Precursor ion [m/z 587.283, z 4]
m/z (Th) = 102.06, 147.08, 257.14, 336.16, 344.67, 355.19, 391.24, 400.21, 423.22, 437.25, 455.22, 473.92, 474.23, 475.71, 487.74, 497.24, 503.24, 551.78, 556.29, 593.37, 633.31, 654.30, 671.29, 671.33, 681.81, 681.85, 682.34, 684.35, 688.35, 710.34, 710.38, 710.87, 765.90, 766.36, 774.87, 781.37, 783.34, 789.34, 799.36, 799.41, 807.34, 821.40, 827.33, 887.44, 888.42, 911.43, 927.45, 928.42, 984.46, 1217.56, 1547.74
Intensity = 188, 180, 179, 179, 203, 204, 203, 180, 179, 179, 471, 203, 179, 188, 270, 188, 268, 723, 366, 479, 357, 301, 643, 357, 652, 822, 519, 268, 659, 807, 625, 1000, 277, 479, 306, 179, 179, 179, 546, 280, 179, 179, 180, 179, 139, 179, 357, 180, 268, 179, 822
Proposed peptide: NLRGDDQQGPYQEHDRVYR
Confidence: very high
Mods: none
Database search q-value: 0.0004
Observed mass: 2345.103 Da
Order taken from the database: N1-D5, H14-D15, V17-R19
Marked peaks: 102.06 -> E immonium, 336.16 -> b6++, 423.22 -> y6++, 437.25 -> y3, 455.22 -> b8-H2O++, 487.74 -> y7++, 551.78 -> y8++, 556.29 -> b5, 593.37 -> y4, 633.31 -> y9++, 654.30 -> b6-NH3, 671.33 -> b6, 681.81 -> y10++, 710.34 -> y11++, 781.37 -> b7-H2O, 799.36 -> b7, 927.45 -> b8, 984.46 -> b9, 1547.74 -> y12

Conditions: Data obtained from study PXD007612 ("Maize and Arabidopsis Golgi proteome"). The study covers Arabidopsis thaliana and Zea mays. Peptides were generated by digestion with trypsin. What were the spectra measured on? TripleTOF 5600.